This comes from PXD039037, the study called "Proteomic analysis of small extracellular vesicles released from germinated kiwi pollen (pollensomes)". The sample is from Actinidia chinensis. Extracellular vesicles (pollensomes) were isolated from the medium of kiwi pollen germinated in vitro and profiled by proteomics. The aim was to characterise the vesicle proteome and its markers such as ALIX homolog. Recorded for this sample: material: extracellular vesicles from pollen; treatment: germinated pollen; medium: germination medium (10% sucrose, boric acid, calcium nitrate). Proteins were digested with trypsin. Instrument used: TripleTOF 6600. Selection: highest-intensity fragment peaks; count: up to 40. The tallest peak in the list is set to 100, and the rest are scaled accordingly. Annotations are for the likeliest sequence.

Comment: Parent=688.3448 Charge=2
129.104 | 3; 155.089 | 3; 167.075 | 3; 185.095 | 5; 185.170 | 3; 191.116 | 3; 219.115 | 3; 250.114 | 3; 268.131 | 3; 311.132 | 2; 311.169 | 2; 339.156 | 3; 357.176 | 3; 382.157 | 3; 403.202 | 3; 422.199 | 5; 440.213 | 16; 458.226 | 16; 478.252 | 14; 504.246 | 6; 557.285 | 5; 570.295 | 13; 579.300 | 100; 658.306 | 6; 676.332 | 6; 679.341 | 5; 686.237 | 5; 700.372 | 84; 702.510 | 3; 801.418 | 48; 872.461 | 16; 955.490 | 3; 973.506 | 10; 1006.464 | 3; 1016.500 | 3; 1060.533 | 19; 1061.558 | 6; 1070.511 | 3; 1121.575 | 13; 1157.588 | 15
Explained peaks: 700.37 y7; 801.42 y8 +T; 872.46 y9 +A; 973.51 y10 +T; 1060.53 y11 +S; 1157.59 y12 +P; 579.30 y12^2; 219.12 b2 +FA; 403.20 b4 +PS; 504.25 b5 +T; 676.33 b7 +AT; 955.49 y10-H2O; 478.25 y10-H2O^2; 570.30 y12-H2O^2; 191.12 a2; 679.34 precursor-H2O^2; 357.18 int(APST); 458.23 int(PSTAT)
Candidate sequences: {"FAPSTATPTAGAQR": 0.90}
Modifications: none
Elemental formula: C59H94N18O20
Calculated mass: 1374.6892 Da
Matched intensity: 78%
Cleavages seen: 6 of 13
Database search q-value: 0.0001
Residues whose order the peaks leave open: F1-A2, P8-R14